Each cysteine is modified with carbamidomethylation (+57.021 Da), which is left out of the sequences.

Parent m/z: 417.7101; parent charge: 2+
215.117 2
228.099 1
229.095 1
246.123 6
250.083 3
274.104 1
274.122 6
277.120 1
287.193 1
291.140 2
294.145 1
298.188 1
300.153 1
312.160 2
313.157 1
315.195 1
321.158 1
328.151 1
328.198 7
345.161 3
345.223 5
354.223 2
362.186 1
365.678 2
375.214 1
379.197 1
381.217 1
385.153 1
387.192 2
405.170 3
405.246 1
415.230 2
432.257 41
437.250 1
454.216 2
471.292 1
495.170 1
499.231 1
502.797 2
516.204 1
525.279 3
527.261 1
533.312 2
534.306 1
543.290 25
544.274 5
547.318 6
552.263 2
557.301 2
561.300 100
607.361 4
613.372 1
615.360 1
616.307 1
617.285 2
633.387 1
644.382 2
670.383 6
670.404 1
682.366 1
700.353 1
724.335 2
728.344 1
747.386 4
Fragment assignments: 345.223: y3, 432.257: y4, 561.300: y5, 747.386: y6, 274.122: b2, 215.117: y2-NH3, 328.198: y3-NH3, 415.230: y4-NH3, 543.290: y5-H2O, 544.274: y5-NH3, 365.678: y6-NH3²⁺, 385.153: b3-H2O, 246.123: a2
Peptide matches:
#1 SWESLGR | 0.99
Modifications: none; Chemical formula: C36H55N11O12; Monoisotopic mass: 833.4032 Da; Precursor error: +3.0 ppm; Share of listed intensity explained: 69%; Bond coverage: 4 of 6; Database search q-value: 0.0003; Source protein: Peptidase, M20/M25/M40 family (BruAb1_0118, Q57FQ0); Location: 275-281; Species: Brucella abortus; Observed mass: 833.406 Da

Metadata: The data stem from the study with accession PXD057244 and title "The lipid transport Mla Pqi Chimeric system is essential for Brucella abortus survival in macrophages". The biological material was derived from Brucella abortus. Conditions of this sample: material: cell lysate; extract: Strep-tag affinity pull-down of MpcA (MagStrep XT beads). The proteins had been digested by trypsin. For these measurements the instrument was timsTOF Pro.